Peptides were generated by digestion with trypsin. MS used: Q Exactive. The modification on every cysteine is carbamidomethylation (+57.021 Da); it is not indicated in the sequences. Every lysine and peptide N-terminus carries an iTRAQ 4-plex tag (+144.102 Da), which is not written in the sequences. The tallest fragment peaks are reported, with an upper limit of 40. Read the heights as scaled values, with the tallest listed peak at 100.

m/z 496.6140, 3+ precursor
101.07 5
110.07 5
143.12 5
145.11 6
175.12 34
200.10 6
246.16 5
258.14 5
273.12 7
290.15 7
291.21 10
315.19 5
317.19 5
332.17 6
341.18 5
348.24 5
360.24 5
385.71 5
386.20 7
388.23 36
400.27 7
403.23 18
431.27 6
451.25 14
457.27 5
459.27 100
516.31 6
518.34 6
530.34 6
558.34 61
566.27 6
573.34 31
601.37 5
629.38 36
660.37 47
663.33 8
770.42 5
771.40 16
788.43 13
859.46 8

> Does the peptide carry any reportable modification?
No, nothing to report.

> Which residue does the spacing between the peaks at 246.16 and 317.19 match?
Gap 71.03: alanine (A), residue mass 71.04.

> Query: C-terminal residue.
Arginine, symbol R.

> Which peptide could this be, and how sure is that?
1. TAAAVAAQSGILDR (confidence 0.99)

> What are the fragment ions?
Q immonium (101.07), cleaved tag (145.11), y1 (175.12), int. AQ (200.10), b1 (246.16), int. SGI (258.14), y2-17 (273.12), y2 (290.15), b2 (317.19), a3 (360.24), y7-18^2 (385.71), y3-17 (386.20), b3 (388.23), y3 (403.23), a4 (431.27), b4 (459.27), y4 (516.31), a5 (530.34), b5 (558.34), y5 (573.34), b6 (629.38), y6 (660.37), y7-18 (770.42), y7-17 (771.40), y7 (788.43), y8 (859.46)

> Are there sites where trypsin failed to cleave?
No missed sites.